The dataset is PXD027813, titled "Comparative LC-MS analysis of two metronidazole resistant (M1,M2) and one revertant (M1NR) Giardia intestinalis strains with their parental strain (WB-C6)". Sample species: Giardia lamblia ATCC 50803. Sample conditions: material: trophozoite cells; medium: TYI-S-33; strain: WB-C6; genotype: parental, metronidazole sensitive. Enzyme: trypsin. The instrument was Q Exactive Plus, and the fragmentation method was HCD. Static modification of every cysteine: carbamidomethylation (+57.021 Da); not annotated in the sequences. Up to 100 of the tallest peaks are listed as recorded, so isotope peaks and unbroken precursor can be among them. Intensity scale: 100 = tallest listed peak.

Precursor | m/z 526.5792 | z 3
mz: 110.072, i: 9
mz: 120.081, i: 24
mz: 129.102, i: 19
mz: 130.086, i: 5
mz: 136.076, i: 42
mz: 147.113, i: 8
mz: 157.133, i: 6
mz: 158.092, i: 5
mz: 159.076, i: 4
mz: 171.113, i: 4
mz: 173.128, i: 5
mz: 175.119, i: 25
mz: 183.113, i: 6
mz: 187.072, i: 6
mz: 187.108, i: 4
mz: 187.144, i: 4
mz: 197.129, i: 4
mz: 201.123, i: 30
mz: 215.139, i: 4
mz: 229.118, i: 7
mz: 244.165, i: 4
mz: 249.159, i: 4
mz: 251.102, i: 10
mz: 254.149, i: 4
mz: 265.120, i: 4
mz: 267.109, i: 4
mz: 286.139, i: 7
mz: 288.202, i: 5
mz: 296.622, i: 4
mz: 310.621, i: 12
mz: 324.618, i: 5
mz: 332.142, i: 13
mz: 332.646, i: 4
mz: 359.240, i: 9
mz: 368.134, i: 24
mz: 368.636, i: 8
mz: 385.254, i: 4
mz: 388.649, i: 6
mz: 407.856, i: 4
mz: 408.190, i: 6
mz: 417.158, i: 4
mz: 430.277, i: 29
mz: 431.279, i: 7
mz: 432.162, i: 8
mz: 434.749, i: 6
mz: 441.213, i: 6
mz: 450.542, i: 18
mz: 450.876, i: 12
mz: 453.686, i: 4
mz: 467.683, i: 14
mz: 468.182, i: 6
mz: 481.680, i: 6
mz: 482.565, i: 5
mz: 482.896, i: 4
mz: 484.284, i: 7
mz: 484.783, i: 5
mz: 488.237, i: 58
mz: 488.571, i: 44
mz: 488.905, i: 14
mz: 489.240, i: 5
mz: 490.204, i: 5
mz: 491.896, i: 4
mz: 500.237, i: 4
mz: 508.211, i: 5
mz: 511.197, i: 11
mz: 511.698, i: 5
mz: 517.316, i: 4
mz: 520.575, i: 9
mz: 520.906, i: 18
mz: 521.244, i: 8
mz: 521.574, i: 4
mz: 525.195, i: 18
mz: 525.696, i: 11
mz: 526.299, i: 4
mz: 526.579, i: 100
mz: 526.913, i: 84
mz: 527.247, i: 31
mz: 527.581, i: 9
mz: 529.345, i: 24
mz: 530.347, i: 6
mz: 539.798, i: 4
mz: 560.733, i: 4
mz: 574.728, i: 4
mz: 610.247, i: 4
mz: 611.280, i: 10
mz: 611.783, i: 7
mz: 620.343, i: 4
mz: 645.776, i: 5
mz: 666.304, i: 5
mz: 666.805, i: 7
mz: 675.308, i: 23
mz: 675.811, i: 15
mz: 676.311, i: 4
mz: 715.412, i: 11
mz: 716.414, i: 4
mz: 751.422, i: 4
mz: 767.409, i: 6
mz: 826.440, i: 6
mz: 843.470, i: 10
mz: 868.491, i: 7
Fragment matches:
175.119,y1
288.202,y2
359.240,y3
430.277,y4
529.345,y5
715.412,y7
843.470,y8
611.280,y11^2
675.308,y13^2
450.542,y13^3
488.237,y14^3
229.118,b2
286.139,b3
158.092,y1-17
826.440,y8-17
666.304,y13-18^2
201.123,a2
520.575,precursor-18^3
520.906,precursor-17^3
526.579,precursor^3
431.279,y4+i
450.876,y13^3+i
488.571,y14^3+i
488.905,y14^3+2i
489.240,y14^3+3i
521.244,precursor-17^3+i
521.574,precursor-17^3+2i
526.913,precursor^3+i
527.247,precursor^3+2i
527.581,precursor^3+3i
530.347,y5+i
611.783,y11^2+i
666.805,y13-18^2+i
675.811,y13^2+i
676.311,y13^2+2i
716.414,y7+i
Shortlist:
#1 DLGAPQDQGEVAALR + a calcium ion in place of two protons (+37.947 Da) (site open) (prob. 0.90)
Observed mass: 1576.716 Da